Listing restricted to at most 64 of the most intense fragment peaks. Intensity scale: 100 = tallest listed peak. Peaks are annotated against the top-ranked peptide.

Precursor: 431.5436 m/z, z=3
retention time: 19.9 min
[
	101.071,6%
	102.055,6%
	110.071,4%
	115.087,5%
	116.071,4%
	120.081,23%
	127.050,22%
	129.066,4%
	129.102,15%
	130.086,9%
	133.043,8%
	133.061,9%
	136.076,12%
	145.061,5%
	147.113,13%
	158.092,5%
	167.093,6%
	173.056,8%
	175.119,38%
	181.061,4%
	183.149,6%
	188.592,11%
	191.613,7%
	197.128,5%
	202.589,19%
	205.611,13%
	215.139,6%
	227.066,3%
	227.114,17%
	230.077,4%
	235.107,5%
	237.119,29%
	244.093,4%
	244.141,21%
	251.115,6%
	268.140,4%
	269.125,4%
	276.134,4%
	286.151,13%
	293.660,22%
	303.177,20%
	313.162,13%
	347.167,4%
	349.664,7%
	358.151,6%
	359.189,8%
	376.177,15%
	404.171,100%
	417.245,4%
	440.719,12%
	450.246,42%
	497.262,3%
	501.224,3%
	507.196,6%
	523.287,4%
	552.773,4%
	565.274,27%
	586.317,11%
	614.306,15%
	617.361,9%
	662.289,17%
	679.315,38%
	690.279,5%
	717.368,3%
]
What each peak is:
mz,ion
175.119,y1 +R
303.177,y2 +Q
450.246,y3 +F
565.274,y4 +D
679.315,y5 +N
244.141,b2 +SR
404.171,b3 +C[Carbamidomethyl]
202.589,b3²⁺
501.224,b4 +P
251.115,b4²⁺
614.306,b5 +L
158.092,y1-NH3
286.151,y2-NH3
662.289,y5-NH3
227.114,b2-NH3
376.177,a3
230.077,internal ND
276.134,internal FQ
101.071,immonium Q
120.081,immonium F
133.043,immonium C(cam)
First choice: SRC[Carbamidomethyl]PLNDFQR, confident, 99%
Chemical formula: C53H85N19O17S
Calculated mass: 1291.6092 Da
Precursor mass error: -0.1 ppm
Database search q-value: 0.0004
Source protein: Hepatocyte growth factor-like protein isoform X1 (LOC106566001, A0A1S3LE48)
Organism: Salmo salar
Peptide ends: one end was not made by the enzyme
Order not shown by the fragments: S1-R2

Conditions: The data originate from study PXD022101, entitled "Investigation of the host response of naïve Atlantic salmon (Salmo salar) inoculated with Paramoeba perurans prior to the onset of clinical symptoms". Species sampled: Salmo salar. The sample: material: blood serum. Digestion protease: trypsin. The spectra come from Q Exactive, and fragmentation was by HCD.